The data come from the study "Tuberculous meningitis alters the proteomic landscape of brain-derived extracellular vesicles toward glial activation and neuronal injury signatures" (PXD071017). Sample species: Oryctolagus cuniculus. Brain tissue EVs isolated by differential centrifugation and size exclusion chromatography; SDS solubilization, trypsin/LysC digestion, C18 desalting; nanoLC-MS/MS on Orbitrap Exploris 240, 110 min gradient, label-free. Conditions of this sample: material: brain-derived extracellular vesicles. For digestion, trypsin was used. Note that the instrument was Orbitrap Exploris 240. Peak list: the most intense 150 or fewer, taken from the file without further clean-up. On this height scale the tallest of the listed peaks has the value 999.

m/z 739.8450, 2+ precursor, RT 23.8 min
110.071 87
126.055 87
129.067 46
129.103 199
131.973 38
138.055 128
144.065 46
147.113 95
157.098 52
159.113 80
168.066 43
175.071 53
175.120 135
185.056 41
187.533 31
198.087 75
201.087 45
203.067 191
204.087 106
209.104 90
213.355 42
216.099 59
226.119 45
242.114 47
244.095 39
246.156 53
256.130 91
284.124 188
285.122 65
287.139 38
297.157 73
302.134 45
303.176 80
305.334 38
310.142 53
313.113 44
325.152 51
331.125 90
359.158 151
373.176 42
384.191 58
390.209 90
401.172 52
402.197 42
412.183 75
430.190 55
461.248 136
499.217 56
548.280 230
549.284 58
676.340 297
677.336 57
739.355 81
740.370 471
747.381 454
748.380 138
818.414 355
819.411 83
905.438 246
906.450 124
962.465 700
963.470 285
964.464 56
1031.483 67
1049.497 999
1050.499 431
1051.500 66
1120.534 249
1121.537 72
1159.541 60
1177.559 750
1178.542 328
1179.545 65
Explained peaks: 129.067: int. GA, 129.103: int. VG-CO, 157.098: int. VG, 175.071: a_2, 175.120: y_1, 185.056: b_2-H2O, 198.087: int. QS-H2O, 203.067: b_2, 216.099: int. QS, 246.156: y_2, 284.124: b_3-H2O, 302.134: b_3, 303.176: y_3, 359.158: b_4, 390.209: y_4, 402.197: a_5, 412.183: b_5-H2O, 430.190: b_5, 461.248: y_5, 499.217: b_6-H2O, 548.280: y_6, 549.284: y_6 13C, 676.340: y_7, 747.381: y_8, 748.380: y_8 13C, 818.414: y_9, 819.411: y_9 13C, 905.438: y_10, 906.450: y_10 13C, 962.465: y_11, 963.470: y_11 13C, 1031.483: y_12-H2O, 1049.497: y_12, 1050.499: y_12 13C, 1051.500: y_12 13C2, 1120.534: y_13, 1121.537: y_13 13C, 1159.541: y_14-H2O, 1177.559: y_14
Peptide call: DSVGASGSAAQSASGAR [0.99]
Modifications: none | Calculated monoisotopic mass: 1477.6757 Da | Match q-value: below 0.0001 | From protein: DDHD domain containing 2 (DDHD2, G1U2J7) | Protein positions: 447-463 | Measured neutral mass: 1477.675 Da | Order not fixed by the main ion series: D1-S2